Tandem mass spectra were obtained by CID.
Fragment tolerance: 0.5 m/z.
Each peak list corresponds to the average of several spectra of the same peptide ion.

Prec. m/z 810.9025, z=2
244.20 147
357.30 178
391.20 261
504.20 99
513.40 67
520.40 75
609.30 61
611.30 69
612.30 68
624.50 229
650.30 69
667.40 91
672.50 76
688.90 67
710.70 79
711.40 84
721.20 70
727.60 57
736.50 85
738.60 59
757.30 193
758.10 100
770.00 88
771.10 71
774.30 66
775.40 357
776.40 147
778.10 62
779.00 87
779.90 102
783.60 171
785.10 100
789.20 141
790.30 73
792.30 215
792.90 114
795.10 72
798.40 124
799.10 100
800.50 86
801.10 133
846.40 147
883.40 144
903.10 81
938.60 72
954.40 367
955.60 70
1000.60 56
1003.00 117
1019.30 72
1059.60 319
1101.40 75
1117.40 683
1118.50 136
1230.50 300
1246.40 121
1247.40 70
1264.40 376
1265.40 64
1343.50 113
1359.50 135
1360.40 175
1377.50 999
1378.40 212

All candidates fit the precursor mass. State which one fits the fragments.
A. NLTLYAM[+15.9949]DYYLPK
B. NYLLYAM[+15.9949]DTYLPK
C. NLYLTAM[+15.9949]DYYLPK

Answer: B
Matches (b and y ions) = 8 for A, 18 for B and 12 for C.

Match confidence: 0.99
Interpreted peaks:
m/z 244.20: y2
m/z 357.30: y3
m/z 391.20: b3
m/z 504.20: b4
m/z 520.40: y4
m/z 650.30: b5-NH3
m/z 667.40: b5
m/z 672.50: y11²⁺
m/z 721.20: b6-NH3
m/z 736.50: y6
m/z 883.40: y7
m/z 954.40: y8
m/z 955.60: y8 13C
m/z 1000.60: b8
m/z 1101.40: b9
m/z 1117.40: y9
m/z 1118.50: y9 13C
m/z 1230.50: y10
m/z 1246.40: b10-H2O
m/z 1264.40: b10
m/z 1265.40: b10 13C
m/z 1343.50: y11
m/z 1359.50: b11-H2O
m/z 1377.50: b11
m/z 1378.40: b11 13C